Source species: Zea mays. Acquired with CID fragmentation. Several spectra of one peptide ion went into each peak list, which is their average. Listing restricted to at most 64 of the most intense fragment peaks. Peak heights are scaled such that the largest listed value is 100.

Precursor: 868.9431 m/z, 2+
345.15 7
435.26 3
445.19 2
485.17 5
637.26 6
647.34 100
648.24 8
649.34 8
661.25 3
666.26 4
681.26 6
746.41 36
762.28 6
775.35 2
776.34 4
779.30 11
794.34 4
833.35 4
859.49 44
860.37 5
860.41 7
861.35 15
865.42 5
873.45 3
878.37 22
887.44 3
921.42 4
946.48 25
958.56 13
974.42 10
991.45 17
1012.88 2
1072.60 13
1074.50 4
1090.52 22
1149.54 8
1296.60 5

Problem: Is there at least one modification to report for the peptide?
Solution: Yes, it has carbamidomethylation on C3.

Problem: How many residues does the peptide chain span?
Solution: 15 residues.

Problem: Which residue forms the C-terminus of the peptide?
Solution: Arginine (R)

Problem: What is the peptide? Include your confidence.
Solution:
#1 VAC(cam)NGYNVLVPDLFR - 0.99

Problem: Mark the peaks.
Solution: 435.26 y3+, 647.34 y5+, 746.41 y6+, 859.49 y7+, 958.56 y8+, 1072.60 y9+, 445.19 b4+, 779.30 b7+, 878.37 b8+, 991.45 b9+, 1090.52 b10+, 485.17 b5-NH3+, 648.24 b6-NH3+, 762.28 b7-NH3+, 860.37 b8-H2O+, 861.35 b8-NH3+, 974.42 b9-NH3+, 860.41 precursor-NH3++

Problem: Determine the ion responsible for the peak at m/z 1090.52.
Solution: The ion observed at m/z 1090.52 is b10+. It represents the first 10 residues (VACNGYNVLV), charge 1+.

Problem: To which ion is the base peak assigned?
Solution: The peak at m/z 647.34 is the ion y5+, which here means the last 5 residues (PDLFR), charge 1+.

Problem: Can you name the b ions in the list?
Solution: b4, b7, b8, b9 and b10.